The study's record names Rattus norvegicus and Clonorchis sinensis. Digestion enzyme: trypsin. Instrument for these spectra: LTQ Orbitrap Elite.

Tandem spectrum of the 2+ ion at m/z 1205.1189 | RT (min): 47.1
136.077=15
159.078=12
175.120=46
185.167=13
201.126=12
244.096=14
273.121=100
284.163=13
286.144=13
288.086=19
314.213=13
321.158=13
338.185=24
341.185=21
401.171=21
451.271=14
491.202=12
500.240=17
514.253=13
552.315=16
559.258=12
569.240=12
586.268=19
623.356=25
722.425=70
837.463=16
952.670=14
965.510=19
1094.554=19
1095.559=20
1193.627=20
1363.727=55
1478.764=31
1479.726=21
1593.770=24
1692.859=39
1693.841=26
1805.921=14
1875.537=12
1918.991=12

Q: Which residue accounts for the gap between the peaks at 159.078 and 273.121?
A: The residue matching the gap of 114.043 is asparagine (N), residue mass 114.043.

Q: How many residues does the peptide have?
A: It contains 22 residues.

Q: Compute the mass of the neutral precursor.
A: Taking the proton mass 1.00728 off the m/z and then multiplying by 2 gives 2408.223 Da.

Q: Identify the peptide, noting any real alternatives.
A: TGNMSLLVDDGLVEQDVATLYR
Certainty: 99%
Close rivals: nothing close

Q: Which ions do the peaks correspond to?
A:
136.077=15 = immonium Y
159.078=12 = b2
175.120=46 = y1
185.167=13 = none
201.126=12 = internal-SL
244.096=14 = internal-QD
273.121=100 = b3
284.163=13 = none
286.144=13 = internal-DGL
288.086=19 = internal-DDG
314.213=13 = none
321.158=13 = y2-NH3
338.185=24 = y2
341.185=21 = none
401.171=21 = internal-DDGL
451.271=14 = y3
491.202=12 = b5
500.240=17 = none
514.253=13 = none
552.315=16 = y4
559.258=12 = none
569.240=12 = none
586.268=19 = b6-H2O
623.356=25 = y5
722.425=70 = y6
837.463=16 = y7
952.670=14 = none
965.510=19 = y8
1094.554=19 = y9
1095.559=20 = y9 13C
1193.627=20 = y10
1363.727=55 = y12
1478.764=31 = y13
1479.726=21 = none
1593.770=24 = y14
1692.859=39 = y15
1693.841=26 = none
1805.921=14 = y16
1875.537=12 = none
1918.991=12 = none

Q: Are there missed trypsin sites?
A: There are none.

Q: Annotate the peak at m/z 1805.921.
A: Peak m/z 1805.921 -> y16: the last 16 residues (LVDDGLVEQDVATLYR), charge 1+.

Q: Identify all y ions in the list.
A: y1, y2, y3, y4, y5, y6, y7, y8, y9, y10, y12, y13, y14, y15 and y16.

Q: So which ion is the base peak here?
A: m/z 273.121 is b3: the first 3 residues (TGN), charge 1+.